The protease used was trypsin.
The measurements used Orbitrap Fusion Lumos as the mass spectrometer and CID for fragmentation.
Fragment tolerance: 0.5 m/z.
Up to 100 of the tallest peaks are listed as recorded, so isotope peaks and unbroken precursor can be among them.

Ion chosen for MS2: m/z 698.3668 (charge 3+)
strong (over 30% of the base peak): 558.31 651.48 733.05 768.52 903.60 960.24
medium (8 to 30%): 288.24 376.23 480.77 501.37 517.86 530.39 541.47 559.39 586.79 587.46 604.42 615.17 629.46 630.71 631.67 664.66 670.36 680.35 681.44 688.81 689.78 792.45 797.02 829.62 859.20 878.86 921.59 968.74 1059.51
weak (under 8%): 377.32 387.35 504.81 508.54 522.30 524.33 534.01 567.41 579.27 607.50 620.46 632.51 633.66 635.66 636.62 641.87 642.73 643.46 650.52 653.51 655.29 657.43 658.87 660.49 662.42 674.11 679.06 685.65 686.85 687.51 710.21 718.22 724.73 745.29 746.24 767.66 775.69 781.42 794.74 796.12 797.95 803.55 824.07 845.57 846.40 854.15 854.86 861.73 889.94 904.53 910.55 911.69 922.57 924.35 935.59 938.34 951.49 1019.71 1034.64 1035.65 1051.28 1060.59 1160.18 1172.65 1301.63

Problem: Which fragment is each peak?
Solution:
* 288.24 = y(2) +IR
* 387.35 = y(3) +V
* 501.37 = y(4) +N
* 558.31 = y(5) +G
* 629.46 = y(6) +A
* 792.45 = y(7) +Y
* 921.59 = y(8) +E
* 1034.64 = y(9) +I
* 517.86 = y(9)^2+
* 567.41 = y(10)^2+ +V
* 643.46 = b(4)
* 829.62 = b(6) +GE
* 480.77 = b(7)^2+ +M
* 1059.51 = b(8) +V
* 530.39 = b(8)^2+
* 1172.65 = b(9) +I
* 586.79 = b(9)^2+
* 1301.63 = b(10) +E
* 651.48 = b(10)^2+
* 733.05 = b(11)^2+ +Y
* 768.52 = b(12)^2+ +A
* 797.02 = b(13)^2+ +G
* 903.60 = b(15)^2+ +NV
* 960.24 = b(16)^2+ +I
* 541.47 = y(5)-NH3
* 559.39 = y(5) isotope
* 922.57 = y(8) isotope
* 1035.65 = y(9) isotope
* 1060.59 = b(8) isotope

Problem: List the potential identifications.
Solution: [TMT6plex]-NIDAGEMVIEYAGNVIR
Match confidence: very high

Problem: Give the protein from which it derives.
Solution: Histone-lysine N-methyltransferase 2A (KMT2A, Q03164), residues 3848 to 3864.

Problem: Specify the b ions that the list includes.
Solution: b4, b6, b7, b8, b9, b10, b11, b12, b13, b15 and b16.

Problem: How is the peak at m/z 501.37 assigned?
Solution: m/z 501.37, ion y(4), the last 4 residues (NVIR), charge 1+.